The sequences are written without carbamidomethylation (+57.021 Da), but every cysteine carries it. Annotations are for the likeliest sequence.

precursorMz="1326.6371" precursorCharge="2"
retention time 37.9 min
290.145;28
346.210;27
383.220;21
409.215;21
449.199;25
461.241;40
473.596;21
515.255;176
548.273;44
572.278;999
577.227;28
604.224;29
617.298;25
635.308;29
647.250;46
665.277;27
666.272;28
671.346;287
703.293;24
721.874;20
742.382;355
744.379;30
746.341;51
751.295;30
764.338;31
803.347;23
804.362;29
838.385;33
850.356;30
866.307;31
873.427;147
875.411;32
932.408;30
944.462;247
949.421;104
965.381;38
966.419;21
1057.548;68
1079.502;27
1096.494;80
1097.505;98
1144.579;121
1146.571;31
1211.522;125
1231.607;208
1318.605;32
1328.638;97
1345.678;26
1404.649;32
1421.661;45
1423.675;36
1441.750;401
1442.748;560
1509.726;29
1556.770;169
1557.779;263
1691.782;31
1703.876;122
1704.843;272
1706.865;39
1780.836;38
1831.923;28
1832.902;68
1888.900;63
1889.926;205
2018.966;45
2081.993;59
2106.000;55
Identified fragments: y(2) (290.145) | b(3) (346.210) | b(4) (461.241) | y(4) (515.255) | b(5) (548.273) | y(5) (572.278) | b(6)-H2O (617.298) | b(6) (635.308) | y(6) (671.346) | y(7) (742.382) | b(7)-H2O (746.341) | b(7) (764.338) | b(8)-H2O (803.347) | y(8) (873.427) | b(9)-NH3 (932.408) | y(9) (944.462) | b(9) (949.421) | y(10) (1057.548) | b(10) (1096.494) | b(10) M+1 (1097.505) | y(11) (1144.579) | b(11) (1211.522) | y(12) (1231.607) | b(13)-NH3 (1404.649) | b(13) (1421.661) | y(14) (1441.750) | y(14) M+1 (1442.748) | y(15) (1556.770) | y(15) M+1 (1557.779) | b(16)-NH3 (1691.782) | y(17) (1831.923) | y(18) (1888.900)
Candidate peptides:
  FVVDSSEGQFDPISSIAMAVGPQDR	very strong, 99%
Theoretical neutral mass: 2651.2537 Da | Intensity explained: 74% | Bond coverage: 19 of 24 | Measured neutral mass: 2651.260 Da | Residues the ladder does not order: F1-V3, P12-I13, P22-Q23, D24-R25

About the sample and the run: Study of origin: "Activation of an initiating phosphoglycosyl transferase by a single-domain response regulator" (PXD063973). The sample material stems from Myxococcus xanthus DK 1622. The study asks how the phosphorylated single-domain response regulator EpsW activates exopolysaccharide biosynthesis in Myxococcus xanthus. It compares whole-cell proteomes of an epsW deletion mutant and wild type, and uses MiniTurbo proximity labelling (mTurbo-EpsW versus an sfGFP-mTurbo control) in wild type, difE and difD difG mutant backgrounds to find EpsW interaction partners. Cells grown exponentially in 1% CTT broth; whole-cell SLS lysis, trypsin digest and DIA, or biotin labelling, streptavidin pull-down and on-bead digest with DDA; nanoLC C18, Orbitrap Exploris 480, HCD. Recorded for this sample: strain: DK1622 background; material: cells. Peptides were produced with trypsin as the protease. Data were collected with HCD fragmentation on Orbitrap Exploris 480.